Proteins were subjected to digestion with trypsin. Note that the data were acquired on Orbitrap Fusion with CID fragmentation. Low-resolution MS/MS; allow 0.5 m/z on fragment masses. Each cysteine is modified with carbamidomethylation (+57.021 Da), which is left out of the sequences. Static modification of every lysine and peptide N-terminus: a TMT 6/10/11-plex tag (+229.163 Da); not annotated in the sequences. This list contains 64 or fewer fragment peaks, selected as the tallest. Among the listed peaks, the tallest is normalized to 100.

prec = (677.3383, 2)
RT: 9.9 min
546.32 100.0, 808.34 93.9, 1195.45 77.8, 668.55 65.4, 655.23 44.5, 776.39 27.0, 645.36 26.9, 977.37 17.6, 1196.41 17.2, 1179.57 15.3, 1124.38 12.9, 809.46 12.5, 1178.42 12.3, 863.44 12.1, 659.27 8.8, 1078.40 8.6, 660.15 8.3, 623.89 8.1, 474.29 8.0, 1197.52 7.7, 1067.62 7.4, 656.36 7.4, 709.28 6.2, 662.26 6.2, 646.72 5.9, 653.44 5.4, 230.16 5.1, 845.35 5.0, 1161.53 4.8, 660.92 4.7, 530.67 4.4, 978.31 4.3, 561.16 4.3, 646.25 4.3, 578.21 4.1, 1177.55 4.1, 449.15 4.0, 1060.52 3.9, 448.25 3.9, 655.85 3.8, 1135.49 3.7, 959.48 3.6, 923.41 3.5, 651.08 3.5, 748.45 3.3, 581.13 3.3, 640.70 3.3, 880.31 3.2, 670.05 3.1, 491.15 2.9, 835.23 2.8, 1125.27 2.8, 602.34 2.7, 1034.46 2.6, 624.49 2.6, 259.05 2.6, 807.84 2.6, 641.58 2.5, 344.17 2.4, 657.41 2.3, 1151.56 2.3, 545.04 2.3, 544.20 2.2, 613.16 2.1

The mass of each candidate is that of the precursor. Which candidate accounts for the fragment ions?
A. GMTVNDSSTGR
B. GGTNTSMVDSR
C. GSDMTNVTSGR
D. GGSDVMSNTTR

D
For the b and y ions, the match counts are 3 for A, 5 for B, 4 for C and 14 for D.

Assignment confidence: secure, 99%
Peak labels:
b(2)	344.17
y(4)-NH3	474.29
y(4)	491.15
b(4)	546.32
y(5)	578.21
b(5)	645.36
b(5) isotope	646.25
p-H2O++	668.55
y(6)	709.28
b(6)	776.39
y(7)	808.34
y(7) isotope	809.46
b(7)-H2O	845.35
b(7)	863.44
y(8)	923.41
b(8)-H2O	959.48
b(8)	977.37
b(8) isotope	978.31
b(9)-H2O	1060.52
y(10)	1067.62
b(9)	1078.40
a(10)	1151.56
b(10)-H2O	1161.53
b(10)	1179.57